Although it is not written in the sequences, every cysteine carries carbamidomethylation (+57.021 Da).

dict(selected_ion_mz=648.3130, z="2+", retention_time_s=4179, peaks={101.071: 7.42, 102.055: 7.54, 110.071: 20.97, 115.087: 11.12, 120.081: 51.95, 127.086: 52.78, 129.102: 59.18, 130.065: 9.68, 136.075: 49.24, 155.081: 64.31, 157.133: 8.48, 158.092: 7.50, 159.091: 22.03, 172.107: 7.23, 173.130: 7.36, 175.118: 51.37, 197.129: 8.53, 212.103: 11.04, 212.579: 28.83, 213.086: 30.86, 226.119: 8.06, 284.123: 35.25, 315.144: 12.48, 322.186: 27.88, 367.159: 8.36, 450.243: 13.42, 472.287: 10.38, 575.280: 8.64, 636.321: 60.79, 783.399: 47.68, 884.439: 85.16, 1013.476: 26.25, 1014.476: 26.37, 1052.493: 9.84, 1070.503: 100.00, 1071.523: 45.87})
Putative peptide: AGPGETFWQFR
ID confidence: near certain, 99%
Modified residues: none
Error: +1.5 ppm
Matched intensity: 71%
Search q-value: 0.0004
Measured neutral mass: 1294.611 Da
Peak annotations: 175.118 (y1), 322.186 (y2), 450.243 (y3), 636.321 (y4), 783.399 (y5), 884.439 (y6), 1013.476 (y7), 1070.503 (y8), 226.119 (b3), 158.092 (y1-NH3), 1052.493 (y8-H2O), 575.280 (y9-H2O++), 101.071 (a2), 127.086 (int GP-CO), 155.081 (int GP), 212.103 (int GPG), 284.123 (int PGE), 315.144 (int WQ), 102.055 (imm. E), 120.081 (imm. F), 159.091 (imm. W), 1014.476 (y7 isotope)

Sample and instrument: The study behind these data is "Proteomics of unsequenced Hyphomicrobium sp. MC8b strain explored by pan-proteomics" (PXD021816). Sample species: Hyphomicrobium sp. MC8b. Sample conditions: strain: MC8b; material: cells; medium: mineral minimal medium; time: exponential phase; genome: PRJEB40967. The protein sample was treated with trypsin for digestion. For these measurements the instrument was Q Exactive HF.